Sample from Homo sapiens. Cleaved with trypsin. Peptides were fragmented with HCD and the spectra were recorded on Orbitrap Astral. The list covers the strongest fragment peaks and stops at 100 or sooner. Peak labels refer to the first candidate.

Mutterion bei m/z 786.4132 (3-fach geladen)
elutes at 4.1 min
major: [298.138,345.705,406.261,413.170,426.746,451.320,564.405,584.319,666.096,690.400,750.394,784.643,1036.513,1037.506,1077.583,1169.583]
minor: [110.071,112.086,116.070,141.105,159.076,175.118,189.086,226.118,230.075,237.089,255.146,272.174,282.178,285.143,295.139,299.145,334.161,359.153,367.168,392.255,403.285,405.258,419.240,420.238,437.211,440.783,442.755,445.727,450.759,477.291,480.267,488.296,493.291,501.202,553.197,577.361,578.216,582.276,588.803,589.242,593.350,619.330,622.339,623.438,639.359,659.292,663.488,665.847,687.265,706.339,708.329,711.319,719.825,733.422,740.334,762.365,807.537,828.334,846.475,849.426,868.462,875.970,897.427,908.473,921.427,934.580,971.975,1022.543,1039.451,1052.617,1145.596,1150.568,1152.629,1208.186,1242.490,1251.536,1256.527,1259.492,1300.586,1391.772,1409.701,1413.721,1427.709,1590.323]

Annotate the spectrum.
451.32 -> y1 +K[TMTpro], 564.41 -> y2 +I, 807.54 -> y5 +SGV, 1152.63 -> y8 +EDT, 868.46 -> y14^2, 406.26 -> b1 +[TMTpro]-T, 493.29 -> b2 +S, 622.34 -> b3 +E, 750.39 -> b4 +Q, 908.47 -> b6 +TG, 1037.51 -> b7 +E, 298.14 -> internal EPA, 359.15 -> internal EQT

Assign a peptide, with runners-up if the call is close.
[TMTpro]-TSEQTGEPAEDTSGVIK[TMTpro]
Confidence: very high, 99%

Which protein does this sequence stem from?
tRNA-dihydrouridine(20) synthase [NAD(P)+]-like (DUS2, Q9NX74), residues 338 to 354.